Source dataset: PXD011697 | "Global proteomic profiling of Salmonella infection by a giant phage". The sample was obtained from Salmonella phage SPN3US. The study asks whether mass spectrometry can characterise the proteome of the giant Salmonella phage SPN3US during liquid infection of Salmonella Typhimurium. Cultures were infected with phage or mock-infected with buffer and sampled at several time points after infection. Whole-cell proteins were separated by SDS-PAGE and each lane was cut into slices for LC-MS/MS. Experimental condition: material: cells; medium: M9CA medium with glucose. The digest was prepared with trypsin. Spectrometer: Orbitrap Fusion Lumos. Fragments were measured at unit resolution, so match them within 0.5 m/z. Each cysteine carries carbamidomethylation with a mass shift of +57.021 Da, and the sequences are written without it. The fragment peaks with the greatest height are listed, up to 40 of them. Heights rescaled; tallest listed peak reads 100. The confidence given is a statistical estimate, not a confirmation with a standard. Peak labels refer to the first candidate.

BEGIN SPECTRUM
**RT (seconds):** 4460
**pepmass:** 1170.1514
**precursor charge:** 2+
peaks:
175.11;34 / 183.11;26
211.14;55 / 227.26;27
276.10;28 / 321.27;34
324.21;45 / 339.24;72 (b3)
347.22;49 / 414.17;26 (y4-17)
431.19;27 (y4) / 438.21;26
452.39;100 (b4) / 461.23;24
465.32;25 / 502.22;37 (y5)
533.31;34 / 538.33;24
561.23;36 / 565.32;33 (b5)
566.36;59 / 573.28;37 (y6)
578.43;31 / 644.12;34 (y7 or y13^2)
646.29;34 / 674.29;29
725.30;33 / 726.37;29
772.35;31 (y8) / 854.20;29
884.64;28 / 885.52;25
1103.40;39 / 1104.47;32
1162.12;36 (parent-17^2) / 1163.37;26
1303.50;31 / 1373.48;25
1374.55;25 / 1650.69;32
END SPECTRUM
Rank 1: KPLIISGTNAGSSEVIQAAANVAK - 90%
Monoisotopic mass: 2338.2856 Da | Share of listed intensity explained: 31% | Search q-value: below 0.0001 | Neutral mass: 2338.288 Da | Residues the ladder does not order: K1-L3, S6-I16, Q17-A18, N21-K24